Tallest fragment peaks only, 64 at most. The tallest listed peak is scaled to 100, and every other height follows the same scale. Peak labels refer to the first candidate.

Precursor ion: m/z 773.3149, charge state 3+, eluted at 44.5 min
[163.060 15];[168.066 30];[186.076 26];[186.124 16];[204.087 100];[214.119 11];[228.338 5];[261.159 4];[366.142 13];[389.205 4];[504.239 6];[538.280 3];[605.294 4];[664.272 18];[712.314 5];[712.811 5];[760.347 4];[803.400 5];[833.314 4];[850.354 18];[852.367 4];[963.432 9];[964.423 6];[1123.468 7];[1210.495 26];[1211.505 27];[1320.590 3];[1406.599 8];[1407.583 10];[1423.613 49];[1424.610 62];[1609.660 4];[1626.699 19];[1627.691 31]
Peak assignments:
261.159	y2 +NK
504.239	y4 +NE
664.272	y5 +C[Carbamidomethyl]
850.354	y6 +W
963.432	y7 +L
1123.468	y8 +C[Carbamidomethyl]
1210.495	y9 +S
214.119	b2 +NV
760.347	b6
186.124	a2
168.066	oxonium HexNAc-2H2O
186.076	oxonium HexNAc-H2O
204.087	oxonium HexNAc
366.142	oxonium HexHexNAc
712.314	Y0++
1423.613	Y0
1626.699	Y1
712.811	Y0++ M+1
1211.505	y9 M+1
1424.610	Y0 M+1
1627.691	Y1 M+1
Ranking:
- N[Glycan:HexNAc2Hex3]VSC[Carbamidomethyl]LWC[Carbamidomethyl]NENK isolated at M+2 (strong, 90%)
PTMs: an N-glycan of composition HexNAc2Hex3 on N1, carbamidomethylation on C4 and carbamidomethylation on C7
Chemical formula: C92H146N20O45S2
Theoretical neutral mass: 2314.9192 Da
Share of listed intensity explained: 87%
Backbone bonds with an ion: 7 of 10
From protein: Pituitary tumor-transforming gene 1 protein-interacting protein (Pttg1ip, Q8R143)
Protein positions: 51-61
Residues whose order the peaks leave open: N1-V2, N8-E9, N10-K11

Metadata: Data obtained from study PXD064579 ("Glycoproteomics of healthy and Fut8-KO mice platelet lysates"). The origin of the sample is Mus musculus. Experimental condition: material: platelet lysate; extract: HILIC glycopeptide enrichment of tryptic peptides. Proteins were proteolysed with trypsin. The peptide ions were fragmented by HCD; the mass spectrometer was Orbitrap Exploris 480.